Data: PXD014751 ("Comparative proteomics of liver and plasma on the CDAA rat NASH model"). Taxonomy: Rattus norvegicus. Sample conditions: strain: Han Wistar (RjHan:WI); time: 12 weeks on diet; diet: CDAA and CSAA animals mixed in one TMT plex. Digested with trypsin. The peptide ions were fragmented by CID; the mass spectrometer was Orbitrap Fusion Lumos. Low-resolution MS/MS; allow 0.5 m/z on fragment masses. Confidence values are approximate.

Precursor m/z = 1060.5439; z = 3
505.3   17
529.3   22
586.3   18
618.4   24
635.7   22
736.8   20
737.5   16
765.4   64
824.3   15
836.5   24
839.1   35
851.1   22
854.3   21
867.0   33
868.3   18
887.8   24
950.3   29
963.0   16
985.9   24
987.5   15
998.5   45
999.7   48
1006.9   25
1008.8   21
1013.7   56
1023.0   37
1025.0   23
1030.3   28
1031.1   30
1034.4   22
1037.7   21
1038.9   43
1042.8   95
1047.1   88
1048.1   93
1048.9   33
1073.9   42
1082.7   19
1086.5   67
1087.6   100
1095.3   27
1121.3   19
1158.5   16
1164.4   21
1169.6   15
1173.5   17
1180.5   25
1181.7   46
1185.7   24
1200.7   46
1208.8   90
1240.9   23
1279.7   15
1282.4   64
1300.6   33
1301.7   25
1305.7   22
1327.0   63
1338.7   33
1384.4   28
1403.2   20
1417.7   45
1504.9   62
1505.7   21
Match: (tmt)-AIN(deam)GQHSLFC(cam)LGFGFDVSYAFLEK(tmt) (probable, 95%)
Molecular formula: C143[13C]8H221N31[15N]2O40S | Theoretical neutral mass: 3178.6203 Da | Mass error: -3.3 ppm | Explained intensity: 25% | Species: Bos taurus | Residues the ladder does not order: A1-N3, Q5-L11, G12-F13, S18-Y19
Ion assignments:
505.3   17 "y2"
529.3   22 "b3"
586.3   18 "b4"
618.4   24 "y3"
635.7   22 "none"
736.8   20 "b11^2"
737.5   16 "none"
765.4   64 "y4"
824.3   15 "none"
836.5   24 "y5"
839.1   35 "none"
851.1   22 "none"
854.3   21 "none"
867.0   33 "b14^2"
868.3   18 "none"
887.8   24 "none"
950.3   29 "none"
963.0   16 "none"
985.9   24 "none"
987.5   15 "none"
998.5   45 "b16^2"
999.7   48 "none"
1006.9   25 "none"
1008.8   21 "none"
1013.7   56 "none"
1023.0   37 "none"
1025.0   23 "none"
1030.3   28 "none"
1031.1   30 "none"
1034.4   22 "none"
1037.7   21 "none"
1038.9   43 "none"
1042.8   95 "none"
1047.1   88 "none"
1048.1   93 "none"
1048.9   33 "none"
1073.9   42 "none"
1082.7   19 "none"
1086.5   67 "y7"
1087.6   100 "none"
1095.3   27 "none"
1121.3   19 "none"
1158.5   16 "none"
1164.4   21 "none"
1169.6   15 "none"
1173.5   17 "none"
1180.5   25 "b9-18"
1181.7   46 "none"
1185.7   24 "y8"
1200.7   46 "none"
1208.8   90 "none"
1240.9   23 "none"
1279.7   15 "none"
1282.4   64 "none"
1300.6   33 "y9"
1301.7   25 "y9 isotope"
1305.7   22 "none"
1327.0   63 "none"
1338.7   33 "none"
1384.4   28 "none"
1403.2   20 "b23^2"
1417.7   45 "none"
1504.9   62 "y11"
1505.7   21 "y11 isotope"